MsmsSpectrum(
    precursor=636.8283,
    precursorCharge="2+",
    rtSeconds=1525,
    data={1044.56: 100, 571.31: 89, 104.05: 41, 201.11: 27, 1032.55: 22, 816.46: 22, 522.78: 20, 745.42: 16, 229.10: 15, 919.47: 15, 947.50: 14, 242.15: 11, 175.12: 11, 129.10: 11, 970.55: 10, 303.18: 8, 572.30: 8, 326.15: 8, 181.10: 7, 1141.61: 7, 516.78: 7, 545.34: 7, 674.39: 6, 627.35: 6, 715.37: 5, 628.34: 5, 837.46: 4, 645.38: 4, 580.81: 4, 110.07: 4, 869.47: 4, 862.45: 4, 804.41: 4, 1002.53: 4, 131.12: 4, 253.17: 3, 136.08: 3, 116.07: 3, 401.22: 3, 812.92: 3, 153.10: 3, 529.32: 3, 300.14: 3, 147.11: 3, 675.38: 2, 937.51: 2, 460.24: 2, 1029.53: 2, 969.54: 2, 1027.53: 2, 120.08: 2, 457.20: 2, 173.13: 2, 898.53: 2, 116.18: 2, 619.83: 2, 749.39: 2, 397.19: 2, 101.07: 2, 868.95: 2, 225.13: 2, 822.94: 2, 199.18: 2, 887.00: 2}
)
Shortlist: {"MPPMAAESAVIR": "99%"}
Modified residues: none | Chemical formula: C54H93N15O16S2 | Calculated mass: 1271.6366 Da | Precursor error: +4.3 ppm | Measured neutral mass: 1271.642 Da
Peaks accounted for: 104.05 is imm. M, 175.12 is y1, 201.11 is a2, 229.10 is b2, 300.14 is PMA internal, 326.15 is b3, 397.19 is PPMA internal, 457.20 is b4, 522.78 is y10 2+, 545.34 is y5, 571.31 is y11 2+, 674.39 is y6, 745.42 is y7, 816.46 is y8, 947.50 is y9, 1027.53 is y10-NH3, 1044.56 is y10, 1141.61 is y11

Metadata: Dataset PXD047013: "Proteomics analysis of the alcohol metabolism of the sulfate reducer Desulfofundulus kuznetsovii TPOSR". The sample was prepared from Desulfofundulus sp. TPOSR. Sample conditions: strain: TPOSR (DSM 110707); genome: GCF_011393055.1; material: cells; treatment: lactate (20 mM) as electron donor; time: mid-exponential phase. The protease used was trypsin. Precursors were fragmented using HCD; instrument: Orbitrap Exploris 480.